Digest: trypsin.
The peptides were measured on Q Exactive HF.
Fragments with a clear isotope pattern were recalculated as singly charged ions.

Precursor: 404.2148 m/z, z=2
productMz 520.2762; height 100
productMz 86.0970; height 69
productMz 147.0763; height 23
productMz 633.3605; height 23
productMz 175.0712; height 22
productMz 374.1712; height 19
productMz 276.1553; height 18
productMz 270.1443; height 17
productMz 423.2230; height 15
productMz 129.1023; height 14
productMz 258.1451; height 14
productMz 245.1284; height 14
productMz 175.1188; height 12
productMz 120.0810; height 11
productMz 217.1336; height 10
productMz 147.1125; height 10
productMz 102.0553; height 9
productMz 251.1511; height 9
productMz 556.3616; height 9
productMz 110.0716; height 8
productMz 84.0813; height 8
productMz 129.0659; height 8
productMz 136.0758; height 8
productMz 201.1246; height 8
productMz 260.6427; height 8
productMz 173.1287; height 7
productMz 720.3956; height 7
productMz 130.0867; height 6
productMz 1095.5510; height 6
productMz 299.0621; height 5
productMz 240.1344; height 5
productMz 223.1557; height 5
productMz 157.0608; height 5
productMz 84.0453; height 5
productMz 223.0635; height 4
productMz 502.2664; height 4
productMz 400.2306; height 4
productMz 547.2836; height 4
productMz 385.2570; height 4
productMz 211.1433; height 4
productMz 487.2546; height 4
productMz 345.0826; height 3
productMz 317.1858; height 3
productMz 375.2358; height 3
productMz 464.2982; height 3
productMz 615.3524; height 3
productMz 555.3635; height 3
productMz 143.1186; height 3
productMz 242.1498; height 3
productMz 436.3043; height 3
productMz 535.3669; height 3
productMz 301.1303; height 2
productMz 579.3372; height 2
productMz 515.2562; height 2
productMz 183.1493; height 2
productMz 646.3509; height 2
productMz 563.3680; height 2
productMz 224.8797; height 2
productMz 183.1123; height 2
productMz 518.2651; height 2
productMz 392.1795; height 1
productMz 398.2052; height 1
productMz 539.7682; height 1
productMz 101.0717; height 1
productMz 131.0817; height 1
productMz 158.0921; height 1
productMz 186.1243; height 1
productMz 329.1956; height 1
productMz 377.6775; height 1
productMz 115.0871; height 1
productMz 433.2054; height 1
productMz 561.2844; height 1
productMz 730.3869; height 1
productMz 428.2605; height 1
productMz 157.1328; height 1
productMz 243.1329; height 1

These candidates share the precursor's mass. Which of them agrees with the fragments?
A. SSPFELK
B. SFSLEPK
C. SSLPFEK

C = SSLPFEK. Ion types: b and y; matched: 5 for A, 2 for B and 9 for C.

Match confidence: very strong
Fragment matches:
84.0453	E-H2O immonium
84.0813	K-NH3 immonium
86.0970	L/I immonium
102.0553	E immonium
120.0810	F immonium
129.1023	y(1)-H2O
130.0867	y(1)-NH3
147.0763	a(2)
147.1125	y(1)
157.0608	b(2)-H2O
173.1287	internal-SL-CO
175.0712	b(2)
183.1123	internal-SL-H2O
183.1493	internal-LP-CO
201.1246	internal-SL
211.1433	internal-LP
217.1336	internal-PF-CO
245.1284	internal-PF
258.1451	y(2)-H2O
260.6427	y(4)²⁺
270.1443	b(3)-H2O
276.1553	y(2)
317.1858	y(5)²⁺
374.1712	internal-PFE
423.2230	y(3)
487.2546	internal-LPFE
502.2664	y(4)-H2O
520.2762	y(4)
615.3524	y(5)-H2O
633.3605	y(5)
720.3956	y(6)